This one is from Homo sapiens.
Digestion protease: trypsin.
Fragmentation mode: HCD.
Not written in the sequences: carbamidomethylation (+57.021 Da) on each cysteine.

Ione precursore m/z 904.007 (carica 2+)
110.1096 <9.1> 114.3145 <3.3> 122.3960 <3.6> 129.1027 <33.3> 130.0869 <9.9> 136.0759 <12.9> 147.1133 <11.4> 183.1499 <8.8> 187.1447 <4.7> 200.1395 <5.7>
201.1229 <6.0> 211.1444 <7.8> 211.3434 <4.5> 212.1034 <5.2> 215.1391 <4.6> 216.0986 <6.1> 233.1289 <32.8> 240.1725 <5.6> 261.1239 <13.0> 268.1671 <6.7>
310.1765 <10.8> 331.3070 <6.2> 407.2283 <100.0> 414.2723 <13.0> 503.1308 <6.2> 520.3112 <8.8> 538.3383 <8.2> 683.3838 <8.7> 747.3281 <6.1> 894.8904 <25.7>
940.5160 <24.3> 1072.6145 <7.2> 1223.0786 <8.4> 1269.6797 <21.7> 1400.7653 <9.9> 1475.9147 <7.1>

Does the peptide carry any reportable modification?
Yes. To be listed: deamidation on Q8.

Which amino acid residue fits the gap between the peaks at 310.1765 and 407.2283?
A residue mass of 97.0528, that of proline (P), matches the observed gap of 97.0518.

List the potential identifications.
AKGPLASQ(+0.98)ISGLYLPYK - 0.99

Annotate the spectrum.
  129.1027 y1-18
  130.0869 y1-17
  136.0759 immonium Y
  147.1133 y1
  183.1499 PL-28 internal
  200.1395 b2
  201.1229 IS internal
  211.1444 PL internal
  233.1289 PY-28 internal
  261.1239 PY internal
  268.1671 GPL internal
  310.1765 y2
  407.2283 y3
  520.3112 y4
  538.3383 b6
  683.3838 y5
  940.5160 y8
  1269.6797 y11
  1400.7653 b14

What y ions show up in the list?
y1, y2, y3, y4, y5, y8 and y11.